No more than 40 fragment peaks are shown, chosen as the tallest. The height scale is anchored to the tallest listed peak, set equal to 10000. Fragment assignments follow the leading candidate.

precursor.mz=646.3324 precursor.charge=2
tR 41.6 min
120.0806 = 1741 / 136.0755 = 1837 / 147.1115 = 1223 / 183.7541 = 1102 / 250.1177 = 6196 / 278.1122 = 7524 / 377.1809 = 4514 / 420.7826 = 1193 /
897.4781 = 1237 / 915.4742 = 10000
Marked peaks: y1 +K at 147.1115, y8 at 915.4742, b2 +NY at 278.1122, b3 +V at 377.1809, y8-H2O at 897.4781, a2 at 250.1177, Y immonium at 136.0755
Best candidate: NYVPSVENLEK
Confidence: highly likely, 90%
Alternatives: -
Modified residues: none | Chemical formula: C57H90N14O20 | Calculated mass: 1290.6456 Da | Explained intensity: 89% | Backbone bonds with an ion: 3 of 10 | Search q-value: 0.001 | Species: Saccharomyces cerevisiae | Order taken from the database: N1-Y2, P4-E10

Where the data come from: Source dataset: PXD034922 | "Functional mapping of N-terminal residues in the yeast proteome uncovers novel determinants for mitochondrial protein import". The specimen is from Saccharomyces cerevisiae. Sample conditions: strain: BY4741; material: cells; genotype: MAK3-protein A tagged; treatment: bait Mak3p (NatC); extract: IgG affinity purification of translating ribosomes (sel-TRAP). The digest was prepared with trypsin. Instrument: Q Exactive, HCD.